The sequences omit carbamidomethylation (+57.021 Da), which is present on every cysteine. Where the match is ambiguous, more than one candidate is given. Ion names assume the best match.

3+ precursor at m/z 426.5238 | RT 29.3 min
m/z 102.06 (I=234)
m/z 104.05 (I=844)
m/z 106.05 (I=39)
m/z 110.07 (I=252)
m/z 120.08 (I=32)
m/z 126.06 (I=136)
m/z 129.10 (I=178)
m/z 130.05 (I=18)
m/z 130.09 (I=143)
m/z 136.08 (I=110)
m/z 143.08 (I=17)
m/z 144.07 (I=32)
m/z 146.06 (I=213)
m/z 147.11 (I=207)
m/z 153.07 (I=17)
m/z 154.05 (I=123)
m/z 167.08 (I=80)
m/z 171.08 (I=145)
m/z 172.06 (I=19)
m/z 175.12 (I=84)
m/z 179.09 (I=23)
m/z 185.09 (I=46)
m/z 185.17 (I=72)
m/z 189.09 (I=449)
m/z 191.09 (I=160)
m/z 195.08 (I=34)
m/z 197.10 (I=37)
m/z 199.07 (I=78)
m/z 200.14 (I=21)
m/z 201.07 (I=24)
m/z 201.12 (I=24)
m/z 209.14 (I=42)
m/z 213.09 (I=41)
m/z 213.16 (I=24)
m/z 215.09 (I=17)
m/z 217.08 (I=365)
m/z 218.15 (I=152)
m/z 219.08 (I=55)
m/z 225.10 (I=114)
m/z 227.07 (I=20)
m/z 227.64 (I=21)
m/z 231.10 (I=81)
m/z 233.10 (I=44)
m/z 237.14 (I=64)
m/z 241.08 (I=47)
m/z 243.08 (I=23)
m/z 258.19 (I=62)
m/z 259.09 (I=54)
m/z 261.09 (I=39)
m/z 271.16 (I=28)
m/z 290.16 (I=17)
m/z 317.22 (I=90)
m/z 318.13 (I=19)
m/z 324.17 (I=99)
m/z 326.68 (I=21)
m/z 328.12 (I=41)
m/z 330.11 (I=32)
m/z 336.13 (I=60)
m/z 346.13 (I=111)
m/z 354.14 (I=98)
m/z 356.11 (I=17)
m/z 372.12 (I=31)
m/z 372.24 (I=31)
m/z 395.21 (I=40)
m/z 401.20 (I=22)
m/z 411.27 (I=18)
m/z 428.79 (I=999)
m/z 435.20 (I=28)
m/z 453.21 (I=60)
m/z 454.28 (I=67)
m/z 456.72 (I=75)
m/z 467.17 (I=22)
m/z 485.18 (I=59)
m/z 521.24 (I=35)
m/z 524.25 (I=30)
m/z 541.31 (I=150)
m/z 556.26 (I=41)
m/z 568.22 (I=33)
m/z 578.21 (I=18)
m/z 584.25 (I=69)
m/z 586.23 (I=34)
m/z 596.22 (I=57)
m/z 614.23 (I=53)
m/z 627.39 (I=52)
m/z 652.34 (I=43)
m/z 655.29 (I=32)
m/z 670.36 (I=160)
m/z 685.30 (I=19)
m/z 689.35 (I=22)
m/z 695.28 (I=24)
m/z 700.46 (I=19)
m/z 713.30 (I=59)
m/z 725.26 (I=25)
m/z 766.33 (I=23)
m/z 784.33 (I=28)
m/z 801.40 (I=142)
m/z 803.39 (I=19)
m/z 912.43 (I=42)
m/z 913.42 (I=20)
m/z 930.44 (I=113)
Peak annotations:
y1 +K	147.11
y2 +A	218.15
y3 +V	317.22
y4 +H	454.28
y4++	227.64
y5 +S	541.31
y5++	271.16
y6 +E	670.36
y7 +M	801.40
y7++	401.20
y8 +E	930.44
b2 +MS	219.08
y1-H2O	129.10
y1-NH3	130.09
y2-H2O	200.14
y2-NH3	201.12
y6-H2O	652.34
y6-H2O++	326.68
y8-H2O	912.43
y8-NH3	913.42
y8-H2O++	456.72
y9-H2O++	521.24
b2-H2O	201.07
b3-H2O	330.11
a2	191.09
SHV internal	324.17
SEE-H2O internal	328.12
ESH-H2O internal	336.13
SEE internal	346.13
ESH internal	354.14
SHVA internal	395.21
ESHV internal	453.21
MESH internal	485.18
Imm-E	102.06
Imm-M	104.05
Imm-H	110.07
Hits:
1) MSEEMESHVAK	0.99
Modified residues: none | Theoretical neutral mass: 1276.5428 Da | Backbone bonds with an ion: 9 of 10 | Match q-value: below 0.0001 | Protein match: Small ribosomal subunit protein mS23 (RSM25, Q5AQ57) | Location: 188-198 | Observed mass: 1276.550 Da | Residues the ladder does not order: M1-S2

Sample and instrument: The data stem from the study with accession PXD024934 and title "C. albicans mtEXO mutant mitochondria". The biological source of the sample is Candida albicans. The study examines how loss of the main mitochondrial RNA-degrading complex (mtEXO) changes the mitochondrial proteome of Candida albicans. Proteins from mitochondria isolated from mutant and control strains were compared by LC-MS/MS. The sample: material: isolated mitochondria; extract: FASP trypsin digest. The protein sample was treated with trypsin for digestion. The peptide ions were fragmented by HCD; the mass spectrometer was LTQ Orbitrap Elite.